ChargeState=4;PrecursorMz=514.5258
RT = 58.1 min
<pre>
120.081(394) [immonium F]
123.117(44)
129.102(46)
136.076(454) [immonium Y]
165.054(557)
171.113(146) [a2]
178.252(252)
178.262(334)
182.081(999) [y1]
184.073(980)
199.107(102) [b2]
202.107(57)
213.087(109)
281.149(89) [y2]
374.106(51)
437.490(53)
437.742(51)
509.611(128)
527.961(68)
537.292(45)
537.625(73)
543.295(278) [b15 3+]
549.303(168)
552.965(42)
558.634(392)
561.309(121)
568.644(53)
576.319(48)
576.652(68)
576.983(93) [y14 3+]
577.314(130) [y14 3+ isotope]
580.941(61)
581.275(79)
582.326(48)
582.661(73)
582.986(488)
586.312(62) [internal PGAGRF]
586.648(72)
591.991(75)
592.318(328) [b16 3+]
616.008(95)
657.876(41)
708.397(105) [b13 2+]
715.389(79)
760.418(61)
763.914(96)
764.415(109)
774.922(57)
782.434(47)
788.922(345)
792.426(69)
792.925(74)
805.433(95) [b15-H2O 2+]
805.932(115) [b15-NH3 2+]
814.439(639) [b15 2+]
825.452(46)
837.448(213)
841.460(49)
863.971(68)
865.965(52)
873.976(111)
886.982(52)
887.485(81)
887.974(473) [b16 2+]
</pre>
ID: TPGAGRFVPRKTFPDFVY (high)
PTMs: none | Molecular formula: C98H143N25O24 | Explained intensity: 41% | Backbone bonds with an ion: 6 of 17 | Protein match: Dihydropyrimidinase-related protein 4 (DPYSL4, O14531) | Order not shown by the fragments: T1-P2, G3-A4, G5-F13, P14-D15

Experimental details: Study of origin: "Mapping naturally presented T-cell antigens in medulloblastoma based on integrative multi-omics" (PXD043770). Organism(s): Homo sapiens. Sample details: material: brain tumor tissue; clinical group: medulloblastoma; extract: HLA class II immunoprecipitation (Tü39 and L243). Protease: none. Data were collected with HCD fragmentation on Orbitrap Fusion Lumos.